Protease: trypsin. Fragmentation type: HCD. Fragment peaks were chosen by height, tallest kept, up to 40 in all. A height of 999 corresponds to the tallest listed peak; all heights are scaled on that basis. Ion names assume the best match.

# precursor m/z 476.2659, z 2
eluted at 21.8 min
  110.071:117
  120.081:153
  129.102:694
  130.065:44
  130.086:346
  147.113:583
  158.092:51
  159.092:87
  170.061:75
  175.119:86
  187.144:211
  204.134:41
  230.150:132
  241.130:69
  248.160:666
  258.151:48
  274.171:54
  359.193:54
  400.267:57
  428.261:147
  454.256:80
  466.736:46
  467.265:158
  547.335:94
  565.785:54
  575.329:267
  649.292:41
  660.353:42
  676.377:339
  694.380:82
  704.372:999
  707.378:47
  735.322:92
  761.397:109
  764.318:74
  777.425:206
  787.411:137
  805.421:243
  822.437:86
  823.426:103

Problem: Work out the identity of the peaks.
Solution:
147.113	y1 +K
248.160	y2 +T
694.380	y6
428.261	b4
575.329	b5 +F
704.372	b6 +E
805.421	b7 +T
129.102	y1-H2O
130.086	y1-NH3
230.150	y2-H2O
359.193	y3-H2O
241.130	b2-NH3
787.411	b7-H2O
400.267	a4
547.335	a5
676.377	a6
777.425	a7
467.265	p-H2O++
120.081	immonium F

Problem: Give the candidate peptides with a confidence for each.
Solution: TRGIFETK [0.99]

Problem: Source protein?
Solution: Hexokinase HKDC1 (HKDC1, Q2TB90, Homo sapiens), residues 777 to 784; number of other genes with the same peptide: 5.

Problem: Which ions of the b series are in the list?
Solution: b4, b5, b6 and b7.

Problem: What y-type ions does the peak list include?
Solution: y1, y2 and y6.

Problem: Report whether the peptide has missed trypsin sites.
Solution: The peptide has 1, after R2.